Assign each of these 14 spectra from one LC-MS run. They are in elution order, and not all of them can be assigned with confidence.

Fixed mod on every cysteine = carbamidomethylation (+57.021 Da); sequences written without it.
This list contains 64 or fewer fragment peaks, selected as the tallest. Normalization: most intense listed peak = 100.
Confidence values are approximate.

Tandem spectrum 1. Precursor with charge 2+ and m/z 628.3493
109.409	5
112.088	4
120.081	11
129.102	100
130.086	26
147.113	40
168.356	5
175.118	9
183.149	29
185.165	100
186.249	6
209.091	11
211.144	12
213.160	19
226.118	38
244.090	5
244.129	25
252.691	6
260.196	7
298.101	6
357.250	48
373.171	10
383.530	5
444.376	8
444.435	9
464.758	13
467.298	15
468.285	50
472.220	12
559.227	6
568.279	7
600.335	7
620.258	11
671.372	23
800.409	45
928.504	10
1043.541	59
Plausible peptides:
1) IVDKEADQPIK (confidence 99%)
Modified residues: none; Molecular formula: C55H94N14O19; Monoisotopic mass: 1254.6820 Da; Neutral mass: 1254.684 Da
Interpreted peaks: 129.102 y1-H2O, 130.086 y1-NH3, 147.113 y1, 183.149 int(PI-CO), 185.165 a2, 211.144 int(PI), 213.160 b2, 226.118 int(QP), 244.090 int(DQ), 244.129 int(DK), 260.196 y2, 357.250 y3, 373.171 int(DKE), 464.758 y8++, 467.298 y4-H2O, 468.285 y4-NH3, 600.335 y5, 671.372 y6, 800.409 y7, 928.504 y8, 1043.541 y9

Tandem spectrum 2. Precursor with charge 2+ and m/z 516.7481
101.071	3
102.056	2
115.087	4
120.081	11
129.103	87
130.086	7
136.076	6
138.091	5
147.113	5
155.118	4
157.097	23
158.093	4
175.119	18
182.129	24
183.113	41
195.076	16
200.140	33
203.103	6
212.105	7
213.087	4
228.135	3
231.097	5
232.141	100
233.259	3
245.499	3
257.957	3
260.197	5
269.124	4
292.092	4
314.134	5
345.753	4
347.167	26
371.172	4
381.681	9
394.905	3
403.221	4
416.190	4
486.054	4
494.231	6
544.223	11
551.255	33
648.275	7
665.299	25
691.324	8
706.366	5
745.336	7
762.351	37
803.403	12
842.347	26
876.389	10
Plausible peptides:
1) GVNPNGFDGR (confidence 99%)
Modified residues: none; Molecular formula: C43H65N15O15; Monoisotopic mass: 1031.4785 Da; Neutral mass: 1031.482 Da
Interpreted peaks: 120.081 imm. F, 129.103 a2, 157.097 b2, 158.093 y1-NH3, 175.119 y1, 212.105 int(NP), 232.141 y2, 269.124 int(PNG), 347.167 y3, 381.681 y7++, 416.190 int(PNGF), 494.231 y4, 551.255 y5, 648.275 y6-NH3, 665.299 y6, 745.336 y7-NH3, 762.351 y7, 876.389 y8

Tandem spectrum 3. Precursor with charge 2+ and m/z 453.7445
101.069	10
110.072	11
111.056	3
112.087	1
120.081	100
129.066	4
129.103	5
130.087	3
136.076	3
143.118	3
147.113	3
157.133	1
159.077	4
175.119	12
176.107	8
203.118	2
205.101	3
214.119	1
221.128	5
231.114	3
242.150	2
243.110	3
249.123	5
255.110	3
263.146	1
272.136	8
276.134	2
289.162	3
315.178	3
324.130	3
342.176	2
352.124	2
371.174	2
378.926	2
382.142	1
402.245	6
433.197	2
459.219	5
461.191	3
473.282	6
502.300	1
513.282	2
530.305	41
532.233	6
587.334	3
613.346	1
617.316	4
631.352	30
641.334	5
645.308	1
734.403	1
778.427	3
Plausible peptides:
1) GAFTGAINR (confidence 99%)
Modified residues: none; Molecular formula: C39H63N13O12; Monoisotopic mass: 905.4719 Da; Neutral mass: 905.474 Da
Interpreted peaks: 101.069 a2, 111.056 b2-H2O, 112.087 imm. R-NH3, 120.081 imm. F, 129.066 b2, 159.077 int(TG), 175.119 y1, 221.128 int(FT-CO), 231.114 int(FT-H2O), 242.150 int(GAI), 249.123 int(FT), 272.136 y2-NH3, 276.134 b3, 289.162 y2, 402.245 y3, 473.282 y4, 513.282 y5-NH3, 530.305 y5, 613.346 y6-H2O, 631.352 y6, 778.427 y7
Another precursor seems to contribute: DAHHAIIVNQLK [z=3] - 147.113 y1, 324.130 b3, 461.191 b4, 502.300 y4, 645.308 b6

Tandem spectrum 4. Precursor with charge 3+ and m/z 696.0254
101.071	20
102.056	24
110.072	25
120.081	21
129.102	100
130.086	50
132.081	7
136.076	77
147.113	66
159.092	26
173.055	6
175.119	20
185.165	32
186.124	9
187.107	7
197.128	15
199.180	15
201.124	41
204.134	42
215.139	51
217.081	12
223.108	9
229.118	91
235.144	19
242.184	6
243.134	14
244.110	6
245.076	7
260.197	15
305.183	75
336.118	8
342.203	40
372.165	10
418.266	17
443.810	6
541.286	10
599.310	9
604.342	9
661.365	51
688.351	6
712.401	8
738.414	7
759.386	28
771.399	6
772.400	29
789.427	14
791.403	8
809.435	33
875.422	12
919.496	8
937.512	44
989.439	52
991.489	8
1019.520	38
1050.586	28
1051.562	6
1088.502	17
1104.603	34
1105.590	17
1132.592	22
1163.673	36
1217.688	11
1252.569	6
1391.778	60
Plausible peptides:
1) IKNENLGDENGLQGWITGK (confidence 99%)
Modified residues: none; Molecular formula: C90H144N26O31; Monoisotopic mass: 2085.0491 Da; Neutral mass: 2085.054 Da
Interpreted peaks: 101.071 imm. Q, 102.056 imm. E, 129.102 y1-H2O, 130.086 y1-NH3, 147.113 y1, 159.092 imm. W, 186.124 y2-H2O, 187.107 y2-NH3, 201.124 y4-NH3++, 204.134 y2, 242.184 b2, 305.183 y3, 372.165 int(QGW), 418.266 y4, 599.310 b5, 604.342 y5, 661.365 y6, 712.401 b6, 772.400 y7-NH3, 789.427 y7

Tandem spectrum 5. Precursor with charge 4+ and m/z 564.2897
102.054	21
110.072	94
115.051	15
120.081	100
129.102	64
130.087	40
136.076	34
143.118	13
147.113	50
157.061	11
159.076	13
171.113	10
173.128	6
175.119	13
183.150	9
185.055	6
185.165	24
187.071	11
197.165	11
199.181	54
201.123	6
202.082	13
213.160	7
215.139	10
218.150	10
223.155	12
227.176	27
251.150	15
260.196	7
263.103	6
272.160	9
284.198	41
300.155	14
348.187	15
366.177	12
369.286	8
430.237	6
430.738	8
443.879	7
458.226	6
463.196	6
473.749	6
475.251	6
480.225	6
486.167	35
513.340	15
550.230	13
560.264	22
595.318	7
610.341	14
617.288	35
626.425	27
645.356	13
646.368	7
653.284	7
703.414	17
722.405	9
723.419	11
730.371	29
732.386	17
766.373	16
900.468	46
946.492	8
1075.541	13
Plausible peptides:
1) SNDIHITGEVIESHGLEYLK (confidence 90%)
Modified residues: none; Molecular formula: C99H156N26O34; Monoisotopic mass: 2253.1277 Da; Neutral mass: 2253.130 Da
Interpreted peaks: 102.054 imm. E, 110.072 imm. H, 129.102 y1-H2O, 130.087 y1-NH3, 136.076 imm. Y, 147.113 y1, 185.055 b2-NH3, 202.082 b2, 260.196 y2, 272.160 int(ITG), 300.155 int(GLE), 366.177 int(DIH), 430.237 y7++, 473.749 y8++, 550.230 b5-NH3, 722.405 y6, 946.492 y8, 1075.541 y9
Another precursor seems to contribute: KISAIIFDASGIQEAK [z=3] - 218.150 y2, 475.251 y4, 513.340 b5, 626.425 b6, 645.356 y6, 732.386 y7

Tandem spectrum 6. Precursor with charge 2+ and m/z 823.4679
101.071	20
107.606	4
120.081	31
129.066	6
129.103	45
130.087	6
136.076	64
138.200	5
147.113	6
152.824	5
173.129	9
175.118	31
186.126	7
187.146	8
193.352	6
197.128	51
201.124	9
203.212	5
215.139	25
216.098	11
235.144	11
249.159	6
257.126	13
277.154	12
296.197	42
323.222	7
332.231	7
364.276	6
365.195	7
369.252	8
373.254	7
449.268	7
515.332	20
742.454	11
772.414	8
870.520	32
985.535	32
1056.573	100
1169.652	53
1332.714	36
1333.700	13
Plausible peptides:
1) ITVYLADQQVAAVVR (confidence 99%)
Modified residues: none; Molecular formula: C74H124N20O22; Monoisotopic mass: 1644.9199 Da; Neutral mass: 1644.921 Da
Interpreted peaks: 101.071 imm. Q, 136.076 imm. Y, 173.129 int(TV-CO), 175.118 y1, 187.146 a2, 197.128 b2-H2O, 201.124 int(TV), 215.139 b2, 249.159 int(YL-CO), 257.126 int(QQ), 277.154 int(YL), 296.197 b3-H2O, 373.254 y3, 515.332 y5, 742.454 y7, 870.520 y8, 985.535 y9, 1056.573 y10, 1169.652 y11, 1332.714 y12

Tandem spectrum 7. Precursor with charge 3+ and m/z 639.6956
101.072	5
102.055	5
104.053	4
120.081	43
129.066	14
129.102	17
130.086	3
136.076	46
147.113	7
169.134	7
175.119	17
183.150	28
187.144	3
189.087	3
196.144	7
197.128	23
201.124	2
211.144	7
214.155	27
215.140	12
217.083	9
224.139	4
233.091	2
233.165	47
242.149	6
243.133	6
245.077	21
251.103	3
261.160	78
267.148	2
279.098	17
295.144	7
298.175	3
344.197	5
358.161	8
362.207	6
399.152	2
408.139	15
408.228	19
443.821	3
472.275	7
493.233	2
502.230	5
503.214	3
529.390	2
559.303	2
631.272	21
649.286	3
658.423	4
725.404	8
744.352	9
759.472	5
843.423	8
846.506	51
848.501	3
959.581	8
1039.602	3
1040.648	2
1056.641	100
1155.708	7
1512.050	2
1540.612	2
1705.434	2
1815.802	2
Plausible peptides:
1) QIYDEIVPISTELLKR (confidence 99%)
Modified residues: none; Molecular formula: C87H145N21O27; Monoisotopic mass: 1916.0619 Da; Neutral mass: 1916.065 Da
Interpreted peaks: 101.072 a1, 102.055 imm. E, 136.076 imm. Y, 169.134 int(VP-CO), 175.119 y1, 183.150 int(PI-CO), 189.087 int(ST), 197.128 int(VP), 201.124 int(IS), 211.144 int(PI), 214.155 a2, 215.140 int(EI-CO), 217.083 int(DE-CO), 224.139 b2-H2O, 242.149 b2, 243.133 int(EI), 245.077 int(DE), 251.103 int(YD-CO), 279.098 int(YD), 298.175 int(PIS), 358.161 int(DEI), 408.139 int(YDE), 502.230 b4-H2O, 503.214 b4-NH3, 529.390 y4, 631.272 b5-H2O, 649.286 b5, 658.423 y5, 744.352 b6-H2O, 759.472 y6, 843.423 b7-H2O, 846.506 y7, 959.581 y8, 1039.602 y9-NH3, 1056.641 y9, 1155.708 y10

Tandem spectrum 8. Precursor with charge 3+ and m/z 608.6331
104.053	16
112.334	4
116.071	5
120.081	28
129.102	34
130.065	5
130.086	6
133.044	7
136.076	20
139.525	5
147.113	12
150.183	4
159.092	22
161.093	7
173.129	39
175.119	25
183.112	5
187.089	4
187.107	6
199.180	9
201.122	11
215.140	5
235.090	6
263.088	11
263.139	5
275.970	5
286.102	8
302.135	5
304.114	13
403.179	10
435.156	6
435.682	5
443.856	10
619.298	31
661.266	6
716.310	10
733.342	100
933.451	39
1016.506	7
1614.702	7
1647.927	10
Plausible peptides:
1) TSDVMMLISINGNCLR (confidence 90%)
Modified residues: only the fixed ones; Molecular formula: C74H130N22O25S3; Monoisotopic mass: 1822.8740 Da; Neutral mass: 1822.877 Da
Interpreted peaks: 104.053 imm. M, 133.044 imm. C(cam), 161.093 a2, 173.129 int(IS-CO), 175.119 y1, 183.112 int(IS-H2O), 201.122 int(IS), 263.088 int(MM), 286.102 b3-H2O, 302.135 int(SDV), 304.114 b3, 403.179 b4, 619.298 y5, 716.310 y6-NH3, 733.342 y6, 933.451 y8

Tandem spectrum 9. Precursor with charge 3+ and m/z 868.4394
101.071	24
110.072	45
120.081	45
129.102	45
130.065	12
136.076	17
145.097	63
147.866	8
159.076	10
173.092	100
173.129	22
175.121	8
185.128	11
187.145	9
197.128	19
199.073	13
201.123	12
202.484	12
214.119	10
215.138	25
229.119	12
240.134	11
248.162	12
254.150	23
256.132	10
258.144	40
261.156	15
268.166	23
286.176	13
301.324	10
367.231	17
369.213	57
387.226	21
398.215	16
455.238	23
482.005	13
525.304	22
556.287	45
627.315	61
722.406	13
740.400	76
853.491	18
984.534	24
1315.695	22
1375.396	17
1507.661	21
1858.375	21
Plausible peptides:
1) TALTVGVGTIM(+15.99)DSEEVMILATGHNK (confidence 85%)
2) none of these (confidence 15%)
Modified residues: oxidation on M11; Molecular formula: C110H187N29O39S2; Monoisotopic mass: 2602.2982 Da; Neutral mass: 2602.296 Da
Interpreted peaks: 110.072 imm. H, 129.102 y1-H2O, 145.097 a2, 159.076 int(GT), 173.092 b2, 173.129 int(TV-CO), 185.128 int(AL), 187.145 int(LT-CO), 197.128 int(LT-H2O), 201.123 int(TV), 214.119 int(GVG), 215.138 int(LT), 229.119 int(EV), 240.134 int(TVG-H2O), 258.144 int(TVG), 261.156 y2, 268.166 b3-H2O, 286.176 b3, 369.213 b4-H2O, 387.226 b4, 398.215 y3, 455.238 y4, 525.304 b6-H2O, 556.287 y5, 627.315 y6, 722.406 y7-H2O, 740.400 y7, 853.491 y8, 984.534 y9

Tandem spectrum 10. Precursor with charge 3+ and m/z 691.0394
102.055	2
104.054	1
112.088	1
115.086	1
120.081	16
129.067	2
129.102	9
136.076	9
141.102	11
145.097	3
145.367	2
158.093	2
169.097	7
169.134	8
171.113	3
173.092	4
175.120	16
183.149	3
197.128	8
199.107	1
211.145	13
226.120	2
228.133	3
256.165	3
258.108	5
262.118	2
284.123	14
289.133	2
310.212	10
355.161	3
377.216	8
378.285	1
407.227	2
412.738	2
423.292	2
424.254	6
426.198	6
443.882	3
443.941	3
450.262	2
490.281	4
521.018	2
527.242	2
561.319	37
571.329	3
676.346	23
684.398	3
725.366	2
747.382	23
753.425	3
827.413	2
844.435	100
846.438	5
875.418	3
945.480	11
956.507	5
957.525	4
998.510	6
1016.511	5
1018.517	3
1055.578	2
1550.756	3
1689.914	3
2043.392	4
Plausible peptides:
1) LPVLNFSAGGVATPADAALMR (confidence 99%)
Modified residues: none; Molecular formula: C92H151N25O27S; Monoisotopic mass: 2070.0932 Da; Neutral mass: 2070.096 Da
Interpreted peaks: 104.054 imm. M, 112.088 imm. R-NH3, 120.081 imm. F, 129.067 int(AG), 141.102 int(PA-CO), 145.097 int(AT-CO), 158.093 y1-NH3, 169.097 int(PA), 169.134 int(PV-CO), 171.113 int(VA), 173.092 int(AT), 175.120 y1, 183.149 a2, 197.128 int(PV), 199.107 int(TP), 211.145 b2, 228.133 int(LN), 256.165 int(AAL), 258.108 int(ADA), 262.118 int(NF), 284.123 int(PAD), 289.133 y2-NH3, 310.212 b3, 355.161 int(PADA), 423.292 b4, 424.254 int(PVLN), 426.198 int(PADAA), 490.281 y4, 561.319 y5, 676.346 y6, 684.398 b6, 747.382 y7, 753.425 b7-H2O, 827.413 y8-NH3, 844.435 y8, 945.480 y9, 956.507 b10, 998.510 y10-H2O, 1016.511 y10, 1055.578 b11

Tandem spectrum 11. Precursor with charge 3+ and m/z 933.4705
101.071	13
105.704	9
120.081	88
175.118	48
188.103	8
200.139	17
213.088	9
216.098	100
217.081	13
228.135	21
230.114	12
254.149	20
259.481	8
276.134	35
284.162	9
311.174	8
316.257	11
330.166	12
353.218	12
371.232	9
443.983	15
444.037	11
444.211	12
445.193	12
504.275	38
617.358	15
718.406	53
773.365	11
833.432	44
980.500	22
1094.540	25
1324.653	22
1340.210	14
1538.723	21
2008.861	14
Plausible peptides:
1) TNLDTDLLFQVSQTQNFDTISLER (confidence 90%)
Modified residues: none; Molecular formula: C121H192N32O44; Monoisotopic mass: 2797.3770 Da; Neutral mass: 2797.390 Da
Interpreted peaks: 101.071 imm. Q, 120.081 imm. F, 175.118 y1, 188.103 a2, 200.139 int(NL-CO), 216.098 b2, 217.081 int(DT), 228.135 int(NL), 230.114 int(QT), 276.134 int(FQ), 311.174 b3-H2O, 330.166 int(LDT), 444.211 b4, 445.193 int(LDTD), 504.275 y4, 617.358 y5, 718.406 y6, 773.365 b7, 833.432 y7, 980.500 y8, 1094.540 y9, 1538.723 y13

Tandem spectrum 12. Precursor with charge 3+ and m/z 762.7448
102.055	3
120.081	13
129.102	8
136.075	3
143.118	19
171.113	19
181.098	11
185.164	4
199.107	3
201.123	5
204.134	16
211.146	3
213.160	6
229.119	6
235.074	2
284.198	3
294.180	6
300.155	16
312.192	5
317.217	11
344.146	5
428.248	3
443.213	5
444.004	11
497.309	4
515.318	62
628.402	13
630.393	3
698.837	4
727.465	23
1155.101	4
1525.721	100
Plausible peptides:
1) GLEVLIM(+15.99)SDEIDDIVIPTIGK (confidence 90%)
Modified residues: oxidation on M7; Molecular formula: C101H172N22O35S; Monoisotopic mass: 2285.2076 Da; Neutral mass: 2285.213 Da
Interpreted peaks: 102.055 imm. E, 129.102 y1-H2O, 143.118 a2, 171.113 b2, 181.098 int(PT-H2O), 185.164 int(VL-CO), 199.107 int(PT), 201.123 y4-NH3++, 204.134 y2, 211.146 int(IP), 213.160 int(VL), 229.119 int(EV), 235.074 int(M(+15.99)S), 294.180 int(IPT-H2O), 300.155 b3, 312.192 int(IPT), 317.217 y3, 344.146 int(IDD), 443.213 int(DDIV), 497.309 y5-H2O, 515.318 y5, 628.402 y6, 727.465 y7

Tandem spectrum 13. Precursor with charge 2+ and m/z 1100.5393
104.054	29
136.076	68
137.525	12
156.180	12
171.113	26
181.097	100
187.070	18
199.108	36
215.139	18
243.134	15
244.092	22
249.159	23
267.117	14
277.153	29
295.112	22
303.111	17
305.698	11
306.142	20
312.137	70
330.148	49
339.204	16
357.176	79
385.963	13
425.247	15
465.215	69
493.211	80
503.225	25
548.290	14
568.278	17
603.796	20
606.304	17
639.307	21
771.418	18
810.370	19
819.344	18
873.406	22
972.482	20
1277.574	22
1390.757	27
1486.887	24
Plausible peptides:
1) QDLITCAAVYAALPTMYIEG (confidence 90%)
Modified residues: only the fixed ones; Molecular formula: C98H154N22O31S2; Monoisotopic mass: 2199.0592 Da; Neutral mass: 2199.064 Da
Interpreted peaks: 104.054 imm. M, 136.076 imm. Y, 187.070 y2-H2O, 244.092 b2, 303.111 int(CAA), 306.142 int(YAA), 312.137 int(PTM-H2O), 330.148 int(PTM), 357.176 b3, 493.211 int(PTMY), 810.370 y7, 873.406 b8, 972.482 b9

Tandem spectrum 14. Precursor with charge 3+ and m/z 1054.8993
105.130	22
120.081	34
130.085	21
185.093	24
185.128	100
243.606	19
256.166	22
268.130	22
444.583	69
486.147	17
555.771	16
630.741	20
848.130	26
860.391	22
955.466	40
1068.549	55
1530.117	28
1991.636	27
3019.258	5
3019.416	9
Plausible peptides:
1) IAALQDDDILVLAGSIPSTLSSTLYVDIMK (confidence 60%)
2) none of these (confidence 40%)
Neutral mass: 3161.676 Da
Interpreted peaks: 130.085 y1-NH3, 185.128 b2, 256.166 b3, 955.466 b9, 1068.549 b10

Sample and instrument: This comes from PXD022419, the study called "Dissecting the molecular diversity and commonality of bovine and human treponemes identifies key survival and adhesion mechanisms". Sample details: material: cell pellet. enzyme=trypsin. Run on Q Exactive.